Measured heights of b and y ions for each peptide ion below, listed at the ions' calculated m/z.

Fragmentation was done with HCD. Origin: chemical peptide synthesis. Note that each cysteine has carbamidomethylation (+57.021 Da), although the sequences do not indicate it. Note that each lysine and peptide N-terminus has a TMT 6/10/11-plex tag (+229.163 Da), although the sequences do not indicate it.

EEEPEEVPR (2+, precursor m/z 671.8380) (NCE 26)
175.119,"350" = y1
272.172,"430" = y2
359.213,"220" = b1
371.240,"930" = y3
488.255,"290" = b2
500.283,"600" = y4
617.298,"810" = b3
726.378,"670" = y6
843.393,"530" = b5
855.421,"280" = y7
972.436,"1000" = b6
984.463,"260" = y8
1071.504,"680" = b7

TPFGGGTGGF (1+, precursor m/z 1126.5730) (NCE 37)
166.086,"60" = y1
223.108,"60" = y2
280.129,"50" = y3
331.218,"1000" = b1
381.177,"50" = y4
428.271,"20" = b2
438.198,"20" = y5
495.220,"30" = y6
552.241,"70" = y7
575.339,"210" = b3
632.361,"160" = b4
689.382,"140" = b5
699.310,"40" = y8
746.403,"120" = b6
796.362,"210" = y9
847.451,"60" = b7
904.473,"60" = b8
961.494,"60" = b9

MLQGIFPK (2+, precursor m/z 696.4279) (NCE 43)
361.211,"710" = b1
376.276,"320" = y1
473.328,"1000" = y2
474.295,"220" = b2
602.353,"210" = b3
620.397,"210" = y3
659.375,"390" = b4
733.481,"20" = y4
772.459,"200" = b5
790.502,"60" = y5
918.561,"20" = y6
919.527,"80" = b6
1031.645,"20" = y7

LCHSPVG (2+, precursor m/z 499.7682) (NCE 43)
175.108,"110" = y2
272.160,"280" = y3
343.254,"600" = b1
364.192,"470" = b4^2
412.718,"180" = b5^2
503.285,"1000" = b2
640.344,"300" = b3
727.376,"130" = b4

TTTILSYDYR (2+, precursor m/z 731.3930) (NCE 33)
175.119,"100" = y1
331.218,"80" = b1
338.182,"1000" = y2
432.266,"30" = b2
453.209,"10" = y3
533.313,"80" = b3
646.397,"150" = b4
703.305,"20" = y5
759.481,"120" = b5
816.389,"40" = y6
846.513,"70" = b6
929.473,"30" = y7
1009.577,"10" = b7
1030.520,"20" = y8
1124.604,"290" = b8
1131.568,"50" = y9
1287.667,"20" = b9

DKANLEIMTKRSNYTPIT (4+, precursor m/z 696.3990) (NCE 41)
120.066,"180" = y1
233.150,"100" = y2
330.202,"210" = y3
345.197,"290" = b1
351.731,"120" = b2^2
387.250,"80" = b3^2
431.250,"20" = y4
444.271,"470" = b4^2
500.813,"260" = b5^2
565.335,"1000" = b6^2
611.369,"90" = b10^3
621.877,"370" = b7^2
687.397,"160" = b8^2
692.413,"100" = b12^3
705.401,"30" = y10^2
730.427,"190" = b13^3
737.921,"40" = b9^2
784.782,"190" = b14^3
813.466,"80" = y17^3
818.464,"120" = b15^3
827.463,"100" = y12^2
887.535,"30" = b4
1129.662,"50" = b6